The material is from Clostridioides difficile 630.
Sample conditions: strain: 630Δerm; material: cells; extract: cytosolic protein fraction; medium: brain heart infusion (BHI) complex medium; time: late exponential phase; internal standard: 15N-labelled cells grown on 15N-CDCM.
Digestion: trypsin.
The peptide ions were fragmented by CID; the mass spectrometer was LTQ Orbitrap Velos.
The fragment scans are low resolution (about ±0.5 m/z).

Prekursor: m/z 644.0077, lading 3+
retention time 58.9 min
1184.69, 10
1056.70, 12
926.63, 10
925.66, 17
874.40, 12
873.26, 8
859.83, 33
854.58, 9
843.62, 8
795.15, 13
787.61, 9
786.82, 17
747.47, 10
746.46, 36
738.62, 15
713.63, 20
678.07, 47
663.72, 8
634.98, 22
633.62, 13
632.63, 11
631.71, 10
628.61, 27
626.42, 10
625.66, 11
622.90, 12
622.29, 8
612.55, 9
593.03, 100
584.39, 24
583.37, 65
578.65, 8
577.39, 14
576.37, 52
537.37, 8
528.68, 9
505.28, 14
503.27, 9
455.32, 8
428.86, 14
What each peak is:
- b4, 455.32
- y9^2+, 503.27
- y4, 505.28
- y5, 576.37
- y5 isotope, 577.39
- b11^2+, 593.03
- b12-H2O^2+, 633.62
- b13^2+, 678.07
- b14^2+, 713.63
- y14^2+, 738.62
- y7, 746.46
- y7 isotope, 747.47
- y15^2+, 795.15
- b8, 854.58
- y16^2+, 859.83
- y8, 874.40
- b9, 925.66
- b9 isotope, 926.63
- b10, 1056.70
- b11, 1184.69
Assignment: VLELGKDVAMQVAAM[Oxidation]NPK
Certainty: confident
PTMs: oxidation on M15 | Chemical formula: C83H144N22O26S2 | Precursor error: -2.6 ppm | Cleavages seen: 9 of 17 | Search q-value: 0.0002 | Protein: Elongation factor Ts (tsf, Q185S9) | Residues: 178-195 | Stretches of unproven order: V1-L2, G5-V8, V12-A13, M15-K18